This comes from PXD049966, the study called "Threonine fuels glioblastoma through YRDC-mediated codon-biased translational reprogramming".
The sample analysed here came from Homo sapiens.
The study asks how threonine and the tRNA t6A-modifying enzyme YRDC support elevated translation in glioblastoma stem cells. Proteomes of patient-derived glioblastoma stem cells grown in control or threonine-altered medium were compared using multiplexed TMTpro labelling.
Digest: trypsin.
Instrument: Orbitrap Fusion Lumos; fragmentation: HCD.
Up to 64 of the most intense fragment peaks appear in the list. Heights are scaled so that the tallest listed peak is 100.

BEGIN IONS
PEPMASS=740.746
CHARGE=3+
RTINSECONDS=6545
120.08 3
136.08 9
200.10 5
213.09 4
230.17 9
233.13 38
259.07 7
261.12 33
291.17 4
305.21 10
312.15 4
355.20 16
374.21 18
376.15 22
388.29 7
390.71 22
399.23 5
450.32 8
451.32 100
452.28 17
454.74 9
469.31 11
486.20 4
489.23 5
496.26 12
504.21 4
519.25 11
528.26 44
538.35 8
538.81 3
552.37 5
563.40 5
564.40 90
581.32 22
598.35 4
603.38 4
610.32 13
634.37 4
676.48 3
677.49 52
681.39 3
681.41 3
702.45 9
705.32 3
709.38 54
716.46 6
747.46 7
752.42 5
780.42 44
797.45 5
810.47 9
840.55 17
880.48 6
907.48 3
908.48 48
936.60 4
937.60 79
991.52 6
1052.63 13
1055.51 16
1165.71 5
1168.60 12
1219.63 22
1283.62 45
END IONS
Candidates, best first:
#1 (+304.21)-FEQAQM(+15.99)LDPYLIK(+304.21) (confidence 99%)
Modified residues: a TMTpro tag on the N-terminus, oxidation on M6 and a TMTpro tag on K13
Elemental formula: C90[13C]14H164N18[15N]4O28S
Calculated mass: 2219.2157 Da
Intensity explained: 76%
Backbone bonds with an ion: 12 of 12
Protein match: Anaphase-promoting complex subunit 7 (ANAPC7, Q9UJX3)
Residues: 260-272
Observed mass: 2219.216 Da
Order not fixed by the main ion series: none
Peak identities:
* 120.08 = F immonium
* 136.08 = Y immonium
* 200.10 = internal QA
* 213.09 = internal DP
* 233.13 = internal PY-CO
* 261.12 = internal PY
* 305.21 = intact tag
* 374.21 = internal PYL
* 376.15 = internal M(+15.99)LD
* 451.32 = y1
* 452.28 = b1
* 469.31 = y5++
* 489.23 = internal LDPY
* 504.21 = internal QM(+15.99)LD
* 564.40 = y2
* 581.32 = b2
* 677.49 = y3
* 681.39 = a3
* 709.38 = b3
* 752.42 = a4
* 780.42 = b4
* 840.55 = y4
* 880.48 = a5
* 908.48 = b5
* 937.60 = y5
* 991.52 = b6-CH4SO
* 1052.63 = y6
* 1055.51 = b6
* 1165.71 = y7
* 1168.60 = b7
* 1219.63 = b8-CH4SO
* 1283.62 = b8